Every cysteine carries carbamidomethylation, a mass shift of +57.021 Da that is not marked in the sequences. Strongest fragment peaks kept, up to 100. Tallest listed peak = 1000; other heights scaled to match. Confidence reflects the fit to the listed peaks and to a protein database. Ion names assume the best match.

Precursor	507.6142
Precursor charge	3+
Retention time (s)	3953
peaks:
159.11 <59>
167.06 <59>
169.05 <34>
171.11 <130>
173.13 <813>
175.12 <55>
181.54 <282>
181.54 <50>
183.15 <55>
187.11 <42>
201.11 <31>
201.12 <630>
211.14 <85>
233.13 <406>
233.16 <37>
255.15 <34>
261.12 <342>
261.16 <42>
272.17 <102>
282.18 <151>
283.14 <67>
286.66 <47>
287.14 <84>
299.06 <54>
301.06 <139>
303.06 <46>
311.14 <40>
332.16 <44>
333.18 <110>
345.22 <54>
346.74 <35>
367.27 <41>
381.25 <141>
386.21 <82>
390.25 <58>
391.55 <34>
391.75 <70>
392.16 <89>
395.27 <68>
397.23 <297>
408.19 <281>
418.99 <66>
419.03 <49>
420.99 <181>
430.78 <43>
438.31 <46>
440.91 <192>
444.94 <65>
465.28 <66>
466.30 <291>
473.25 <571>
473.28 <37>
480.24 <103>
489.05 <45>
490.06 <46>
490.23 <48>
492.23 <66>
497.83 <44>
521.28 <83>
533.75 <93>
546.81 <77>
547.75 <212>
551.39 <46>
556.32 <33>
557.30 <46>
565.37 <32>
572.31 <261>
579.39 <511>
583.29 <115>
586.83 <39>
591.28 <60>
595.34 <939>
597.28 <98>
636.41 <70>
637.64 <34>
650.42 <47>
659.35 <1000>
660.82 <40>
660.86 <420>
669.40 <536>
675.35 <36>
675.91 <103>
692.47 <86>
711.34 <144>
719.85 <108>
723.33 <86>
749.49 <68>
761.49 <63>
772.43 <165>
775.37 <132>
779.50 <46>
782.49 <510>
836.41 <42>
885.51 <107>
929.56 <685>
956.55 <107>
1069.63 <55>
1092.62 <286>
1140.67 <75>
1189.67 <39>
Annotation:
a2	173.13
y1	175.12
b2	201.12
b3	332.16
y3	345.22
y7++	391.75
internal MPY	392.16
y10+++	397.23
internal PYF	408.19
y11+++	440.91
y8++	465.28
y4	473.28
internal PYFL	521.28
y9++	546.81
y5	556.32
y10-NH3++	586.83
y10++	595.34
y11++	660.86
y6	669.40
y7	782.49
y8	929.56
y9	1092.62
y10	1189.67
Suggested sequence: SLMPYFLLT[Dehydrated]QAVR, 0.55
Observed mass: 1519.821 Da

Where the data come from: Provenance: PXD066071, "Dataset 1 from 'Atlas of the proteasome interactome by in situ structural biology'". The analysed material came from Homo sapiens. Conditions of this sample: treatment: in situ SDA crosslinking with UV; fraction: SEC fraction 7. For digestion, trypsin was used. Data acquired on Orbitrap Eclipse.